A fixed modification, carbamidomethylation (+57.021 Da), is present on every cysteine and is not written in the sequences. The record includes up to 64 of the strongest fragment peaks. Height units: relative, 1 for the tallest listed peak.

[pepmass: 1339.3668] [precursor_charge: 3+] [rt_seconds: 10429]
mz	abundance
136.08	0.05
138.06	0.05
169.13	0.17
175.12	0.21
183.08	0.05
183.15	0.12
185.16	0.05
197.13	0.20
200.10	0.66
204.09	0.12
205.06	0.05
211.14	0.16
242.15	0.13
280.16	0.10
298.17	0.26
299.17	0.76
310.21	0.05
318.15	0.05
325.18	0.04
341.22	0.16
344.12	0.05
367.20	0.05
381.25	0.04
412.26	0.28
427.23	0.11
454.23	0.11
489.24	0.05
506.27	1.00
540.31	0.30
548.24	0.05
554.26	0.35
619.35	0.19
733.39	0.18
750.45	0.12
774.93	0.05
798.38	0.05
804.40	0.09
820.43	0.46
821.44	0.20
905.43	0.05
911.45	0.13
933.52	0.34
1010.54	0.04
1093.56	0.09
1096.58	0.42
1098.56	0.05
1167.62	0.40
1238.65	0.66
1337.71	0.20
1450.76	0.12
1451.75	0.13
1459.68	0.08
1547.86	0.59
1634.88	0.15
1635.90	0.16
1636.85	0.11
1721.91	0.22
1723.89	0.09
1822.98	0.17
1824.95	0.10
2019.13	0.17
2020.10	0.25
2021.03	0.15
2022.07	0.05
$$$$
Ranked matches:
* AQVIQPINNDPFIGM[Oxidation]LETPVTSSPLVAAYLSNLPAYR: 0.99
Modifications: oxidation on M15; Elemental formula: C182H287N45O55S; Monoisotopic mass: 4015.0765 Da; Mass error: +0.5 ppm; Bond coverage: 20 of 36; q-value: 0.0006; Protein match: Photosystem I reaction center subunit XI, chloroplastic (D9Q98_005227, A0A9D4YXF8); Location: 37-73; Precursor neutral mass: 4015.079 Da
Assigned peaks:
175.12	y1
506.27	y4
619.35	y5
733.39	y6
820.43	y7
933.52	y8
1096.58	y9
1167.62	y10
1238.65	y11
1547.86	y14
1634.88	y15
1721.91	y16
1822.98	y17
200.10	b2
299.17	b3
412.26	b4
540.31	b5
750.45	b7
1093.56	b10
1450.76	b13
489.24	y4-NH3
183.08	b2-NH3
169.13	int(PV-CO)
183.15	int(PI-CO)
197.13	int(PV)
205.06	int(GM[Oxidation])
211.14	int(PI)
242.15	int(IQ)
280.16	int(TPV-H2O)
298.17	int(TPV)
310.21	int(PLV)
318.15	int(IGM[Oxidation])
325.18	int(PIN)
341.22	int(QVI)
344.12	int(NND)
381.25	int(PLVA)
554.26	int(PINND)
136.08	imm(Y)

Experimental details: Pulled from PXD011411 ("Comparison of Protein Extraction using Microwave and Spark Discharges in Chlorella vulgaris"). In terms of species, the sample is from Chlorella vulgaris. The sample: material: whole cells; treatment: spark discharge; extract: pellet; time: directly processed. For digestion, trypsin was used. Run on Q Exactive, fragmented with HCD.